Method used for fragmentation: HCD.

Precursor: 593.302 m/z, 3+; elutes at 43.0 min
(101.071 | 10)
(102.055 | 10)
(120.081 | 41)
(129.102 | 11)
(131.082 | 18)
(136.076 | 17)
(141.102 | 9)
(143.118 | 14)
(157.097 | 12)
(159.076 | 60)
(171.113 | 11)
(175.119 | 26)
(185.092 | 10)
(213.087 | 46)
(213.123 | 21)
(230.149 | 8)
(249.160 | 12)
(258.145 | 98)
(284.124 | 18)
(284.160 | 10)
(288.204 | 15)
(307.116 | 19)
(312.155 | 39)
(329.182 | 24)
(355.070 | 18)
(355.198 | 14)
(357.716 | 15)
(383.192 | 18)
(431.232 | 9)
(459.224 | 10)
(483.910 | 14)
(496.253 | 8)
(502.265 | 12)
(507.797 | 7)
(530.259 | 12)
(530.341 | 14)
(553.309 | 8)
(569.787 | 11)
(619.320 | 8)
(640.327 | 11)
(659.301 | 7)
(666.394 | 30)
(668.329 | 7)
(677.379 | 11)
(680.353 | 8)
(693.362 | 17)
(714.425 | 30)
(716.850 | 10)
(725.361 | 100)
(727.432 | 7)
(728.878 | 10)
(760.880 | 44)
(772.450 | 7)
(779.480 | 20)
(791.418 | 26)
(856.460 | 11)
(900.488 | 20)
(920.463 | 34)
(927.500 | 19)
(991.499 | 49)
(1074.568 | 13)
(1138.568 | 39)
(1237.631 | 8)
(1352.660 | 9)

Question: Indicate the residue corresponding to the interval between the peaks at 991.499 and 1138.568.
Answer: The residue matching the gap of 147.069 is phenylalanine (F), residue mass 147.068.

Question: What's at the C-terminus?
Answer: The residue is glutamate (E).

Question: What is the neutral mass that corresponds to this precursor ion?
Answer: 1776.884 Da, the result of (m/z minus 1.00728) times 3.

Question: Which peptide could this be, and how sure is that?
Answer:
1) TGVAPDVFAEN[+0.9840]MKLRE: fairly confident

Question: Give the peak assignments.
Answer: 791.42 -> y(6), 920.46 -> y(7), 991.50 -> y(8), 496.25 -> y(8)^2, 1138.57 -> y(9), 569.79 -> y(9)^2, 1237.63 -> y(10), 619.32 -> y(10)^2, 1352.66 -> y(11), 725.36 -> y(12)^2, 760.88 -> y(13)^2, 159.08 -> b(2), 258.15 -> b(3), 329.18 -> b(4), 640.33 -> b(7), 668.33 -> y(11)-17^2, 716.85 -> y(12)-17^2, 728.88 -> b(14)-18^2, 131.08 -> a(2), 230.15 -> a(3), 129.10 -> GV-28 internal, 143.12 -> VA-28 internal, 157.10 -> GV internal, 171.11 -> VA internal, 185.09 -> PD-28 internal, 213.09 -> PD internal, 284.12 -> APD internal, 312.16 -> PDV internal, 383.19 -> VAPD internal, 459.22 -> PDVF internal, 102.06 -> imm E, 120.08 -> imm F